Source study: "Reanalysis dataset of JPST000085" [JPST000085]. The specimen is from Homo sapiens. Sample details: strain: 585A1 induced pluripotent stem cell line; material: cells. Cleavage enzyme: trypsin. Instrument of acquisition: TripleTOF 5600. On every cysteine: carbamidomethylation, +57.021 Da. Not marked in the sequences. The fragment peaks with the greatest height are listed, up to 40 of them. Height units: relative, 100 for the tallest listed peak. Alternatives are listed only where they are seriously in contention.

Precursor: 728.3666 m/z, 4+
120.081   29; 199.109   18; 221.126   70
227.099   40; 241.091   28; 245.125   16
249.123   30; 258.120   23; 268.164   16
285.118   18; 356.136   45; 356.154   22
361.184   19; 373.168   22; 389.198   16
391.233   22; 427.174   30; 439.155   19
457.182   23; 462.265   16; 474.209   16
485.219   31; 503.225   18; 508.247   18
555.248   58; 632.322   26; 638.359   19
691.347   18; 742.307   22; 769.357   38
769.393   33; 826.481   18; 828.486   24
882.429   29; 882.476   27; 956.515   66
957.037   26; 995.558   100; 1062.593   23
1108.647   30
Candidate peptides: {"WAESVPEEAPGFSNTSLIILHQLEDK": 0.90}
Modified residues: none; Molecular formula: C131H200N32O43; Error: -2.5 ppm; Backbone bonds with an ion: 8 of 25; Observed mass: 2909.437 Da; Order not shown by the fragments: W1-A2, E3-S4, V5-A9, P10-L17, Q22-K26
Peak assignments: 120.08 is Imm-F | 258.12 is b2 | 373.17 is y3-H2O | 474.21 is b4 | 503.23 is internal PGFSN | 555.25 is b5-H2O | 632.32 is y5 | 769.39 is y6 | 882.48 is y7 | 956.52 is y17 2+ | 995.56 is y8 | 1108.65 is y9